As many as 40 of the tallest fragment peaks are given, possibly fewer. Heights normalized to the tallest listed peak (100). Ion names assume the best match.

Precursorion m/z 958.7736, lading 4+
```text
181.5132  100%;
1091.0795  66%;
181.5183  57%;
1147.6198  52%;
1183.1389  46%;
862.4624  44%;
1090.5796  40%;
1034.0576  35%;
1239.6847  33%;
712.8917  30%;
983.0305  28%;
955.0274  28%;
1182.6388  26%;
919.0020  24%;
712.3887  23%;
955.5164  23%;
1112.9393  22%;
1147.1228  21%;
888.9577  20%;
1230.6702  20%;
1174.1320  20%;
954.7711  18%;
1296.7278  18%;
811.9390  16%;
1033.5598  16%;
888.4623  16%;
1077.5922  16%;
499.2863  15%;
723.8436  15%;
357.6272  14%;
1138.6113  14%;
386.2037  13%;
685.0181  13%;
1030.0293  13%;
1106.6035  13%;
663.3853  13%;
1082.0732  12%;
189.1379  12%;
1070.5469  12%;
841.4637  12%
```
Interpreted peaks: y_13++ (712.3887); y_15++ (811.9390); y_16++ (862.4624); y_17++ (919.0020); y_18++ (983.0305); y_19++ (1033.5598); y_20++ (1090.5796); y_21++ (1147.1228); y_22++ (1182.6388); b_4 (386.2037); b_5 (499.2863); y_20-NH3++ (1082.0732); y_21-NH3++ (1138.6113); y_22-NH3++ (1174.1320); y_23-NH3++ (1230.6702); y_13++ iso1 (712.8917); y_19++ iso1 (1034.0576); y_20++ iso1 (1091.0795); y_21++ iso1 (1147.6198); y_22++ iso1 (1183.1389)
Call: ALNSLSLGMVQQLLALNTQITAQPRPGEPVSC[+57.0215]VVVK (probable, 90%)
Chemical formula: C167H287N47O51S2
Matched intensity: 54%
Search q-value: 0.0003
Protein: 3-hydroxyisobutyryl-CoA hydrolase (CHLRE_06g278215v5, A8J8Y6)
Position in protein: 29-64
Organism: Chlamydomonas reinhardtii
Neutral mass: 3831.065 Da
Order not shown by the fragments: A1-S4, S6-L14, A22-Q23, P24-K36

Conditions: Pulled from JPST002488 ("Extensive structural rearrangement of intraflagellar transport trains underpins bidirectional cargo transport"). Species sampled: Chlamydomonas reinhardtii. The sample: strain: CC-4422 (dhc1b-3, mt+); genotype: dhc1b-3 temperature-sensitive dynein-2 heavy chain mutant; material: cilia; treatment: 34 °C for 10 hours, in situ DSSO cross-linking; medium: Tris-acetate-phosphate (TAP); extract: DSSO cross-linked peptides, size exclusion chromatography fraction; fraction: SEC B2. Digestion was done with trypsin. For these measurements the instrument was Orbitrap Eclipse.